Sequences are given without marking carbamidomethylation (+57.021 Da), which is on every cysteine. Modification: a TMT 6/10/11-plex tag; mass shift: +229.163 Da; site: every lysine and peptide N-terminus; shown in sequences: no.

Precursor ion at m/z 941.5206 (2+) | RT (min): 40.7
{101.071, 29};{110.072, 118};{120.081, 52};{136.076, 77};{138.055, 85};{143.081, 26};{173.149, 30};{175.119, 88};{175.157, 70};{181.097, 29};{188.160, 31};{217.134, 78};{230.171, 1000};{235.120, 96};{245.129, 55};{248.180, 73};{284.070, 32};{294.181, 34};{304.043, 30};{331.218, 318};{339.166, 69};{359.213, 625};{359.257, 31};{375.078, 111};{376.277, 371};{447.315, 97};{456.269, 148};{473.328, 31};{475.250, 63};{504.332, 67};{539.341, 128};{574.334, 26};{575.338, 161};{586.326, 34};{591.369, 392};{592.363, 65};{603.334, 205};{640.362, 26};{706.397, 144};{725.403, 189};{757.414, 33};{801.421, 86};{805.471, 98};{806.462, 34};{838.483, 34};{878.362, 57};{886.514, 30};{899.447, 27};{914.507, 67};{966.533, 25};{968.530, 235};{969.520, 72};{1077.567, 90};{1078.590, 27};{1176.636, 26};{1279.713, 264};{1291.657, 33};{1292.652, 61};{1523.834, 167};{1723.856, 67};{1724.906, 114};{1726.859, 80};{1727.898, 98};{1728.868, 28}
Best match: EPFPTIYVDSQK
ID confidence: high
Mods: only the fixed ones
Elemental formula: C82[13C]8H138N16[15N]2O25
Source protein: Asparagine--tRNA ligase, cytoplasmic (NARS1, O43776)
Precursor neutral mass: 1881.027 Da
Peaks accounted for: 230.171 cleaved tag, 359.213 b1, 591.369 y3, 376.277 y1, 331.218 a1, 1279.713 y9, 968.530 y6, 603.334 b3, 1523.834 y11, 575.338 a3, 456.269 b2, 706.397 y4, 805.471 y5, 1077.567 b7, 801.421 b5, 217.134 int PF-CO, 136.076 imm. Y, 504.332 y2, 914.507 b6, 245.129 int PF, 120.081 imm. F, 1291.657 b9, 101.071 imm. Q, 640.362 y9++, 574.334 y3-NH3, 1176.636 b8

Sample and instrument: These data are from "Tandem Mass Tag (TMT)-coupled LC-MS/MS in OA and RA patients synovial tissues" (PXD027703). Species of origin: Homo sapiens. Experimental condition: run type: fraction series; material: synovial tissue; mixed groups: rheumatoid arthritis pools and osteoarthritis pools; extract: high pH reversed-phase peptide fraction. Digestion was done with trypsin. Precursors were fragmented using HCD; instrument: Q Exactive.